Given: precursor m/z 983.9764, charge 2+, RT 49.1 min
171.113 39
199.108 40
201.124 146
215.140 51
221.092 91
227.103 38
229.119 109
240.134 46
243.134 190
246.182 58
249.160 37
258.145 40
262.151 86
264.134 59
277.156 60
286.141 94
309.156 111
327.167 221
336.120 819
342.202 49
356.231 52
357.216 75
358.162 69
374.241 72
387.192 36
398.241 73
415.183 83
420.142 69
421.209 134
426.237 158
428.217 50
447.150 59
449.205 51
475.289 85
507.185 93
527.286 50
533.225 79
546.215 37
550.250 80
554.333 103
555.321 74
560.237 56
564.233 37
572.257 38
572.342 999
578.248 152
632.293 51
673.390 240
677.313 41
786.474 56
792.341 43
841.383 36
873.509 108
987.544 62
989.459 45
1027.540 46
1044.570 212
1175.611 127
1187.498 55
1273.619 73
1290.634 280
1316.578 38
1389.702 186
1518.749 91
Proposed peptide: YGDLEVN[+0.9840]MGNTLTP[+15.9949]AQVK
Match probability: 95%
Mods: deamidation on N7 and oxidation on P14; Calculated monoisotopic mass: 1965.9354 Da; Precursor mass error: +1.5 ppm; Explained intensity: 45%; Neutral mass: 1965.938 Da
Marked peaks: b2 at 221.092; y2 at 246.182; int(GDL) at 286.141; b3 at 336.120; int(LEV) at 342.202; y3-H2O at 356.231; y3-NH3 at 357.216; int(DLE) at 358.162; y3 at 374.241; int(GDLE) at 415.183; a4 at 421.209; b4 at 449.205; a5 at 550.250; b5-H2O at 560.237; b5 at 578.248; b6 at 677.313; b7 at 792.341; y8 at 873.509; y9 at 987.544; y10-NH3 at 1027.540; y10 at 1044.570; y11 at 1175.611; y12-NH3 at 1273.619; y12 at 1290.634; y13 at 1389.702; y14 at 1518.749

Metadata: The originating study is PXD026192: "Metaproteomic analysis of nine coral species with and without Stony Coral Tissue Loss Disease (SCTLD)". Experimental condition: organism: Pseudodiploria clivosa; material: coral nubbin (tissue with skeleton). Proteins were digested with trypsin. Instrument for these spectra: Orbitrap Fusion Lumos.